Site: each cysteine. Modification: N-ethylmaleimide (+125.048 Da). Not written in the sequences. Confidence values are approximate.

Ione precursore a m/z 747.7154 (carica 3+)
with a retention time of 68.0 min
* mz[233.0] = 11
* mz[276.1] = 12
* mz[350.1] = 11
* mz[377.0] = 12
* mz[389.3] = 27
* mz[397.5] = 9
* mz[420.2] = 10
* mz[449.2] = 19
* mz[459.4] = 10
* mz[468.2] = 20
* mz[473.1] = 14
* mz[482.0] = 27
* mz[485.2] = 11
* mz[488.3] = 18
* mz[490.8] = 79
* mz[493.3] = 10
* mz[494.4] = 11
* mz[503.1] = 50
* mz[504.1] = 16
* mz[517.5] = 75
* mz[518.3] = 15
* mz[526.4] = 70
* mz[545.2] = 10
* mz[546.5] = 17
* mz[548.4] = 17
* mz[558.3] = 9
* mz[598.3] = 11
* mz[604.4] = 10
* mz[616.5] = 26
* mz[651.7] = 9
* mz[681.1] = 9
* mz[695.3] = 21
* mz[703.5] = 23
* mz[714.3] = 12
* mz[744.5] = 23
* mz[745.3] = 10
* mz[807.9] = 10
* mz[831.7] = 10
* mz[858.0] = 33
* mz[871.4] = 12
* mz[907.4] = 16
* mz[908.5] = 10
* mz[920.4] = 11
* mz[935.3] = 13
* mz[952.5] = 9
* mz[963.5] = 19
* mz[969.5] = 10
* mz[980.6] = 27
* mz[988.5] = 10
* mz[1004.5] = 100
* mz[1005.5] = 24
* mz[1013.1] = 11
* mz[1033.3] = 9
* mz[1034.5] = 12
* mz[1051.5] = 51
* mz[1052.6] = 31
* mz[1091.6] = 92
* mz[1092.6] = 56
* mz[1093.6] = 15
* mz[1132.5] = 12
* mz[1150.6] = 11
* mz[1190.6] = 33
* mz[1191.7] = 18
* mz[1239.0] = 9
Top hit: [Acetyl]-LGHVVM[Oxidation]GNNAVSPYQQVIEK (80%); alternatively none of these (20%)
Observed mass: 2240.124 Da
Ions assigned:
| m/z | ion |
|---|---|
| 276.1 | y2 |
| 377.0 | b7^2+ |
| 389.3 | y3 |
| 449.2 | b4 |
| 488.3 | y4 |
| 490.8 | b9^2+ |
| 503.1 | y8^2+ |
| 517.5 | b10-H2O^2+ |
| 526.4 | b10^2+ |
| 546.5 | y9^2+ |
| 548.4 | b5 |
| 616.5 | y5 |
| 695.3 | b6 |
| 744.5 | y6 |
| 745.3 | y6 13C |
| 907.4 | y7 |
| 908.5 | y7 13C |
| 952.5 | a9 |
| 980.6 | b9 |
| 1004.5 | y8 |
| 1005.5 | y8 13C |
| 1051.5 | b10 |
| 1052.6 | b10 13C |
| 1091.6 | y9 |
| 1092.6 | y9 13C |
| 1150.6 | b11 |
| 1190.6 | y10 |
| 1191.7 | y10 13C |

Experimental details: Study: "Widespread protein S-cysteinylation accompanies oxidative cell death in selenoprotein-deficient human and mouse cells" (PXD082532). Species in the dataset: Homo sapiens and Mus musculus. Conditions of this sample: extract: in-gel tryptic digest. enzyme=trypsin. MS/MS on Orbitrap Fusion Lumos, fragmentation by HCD. MS2 resolution: low (0.5 m/z tolerance).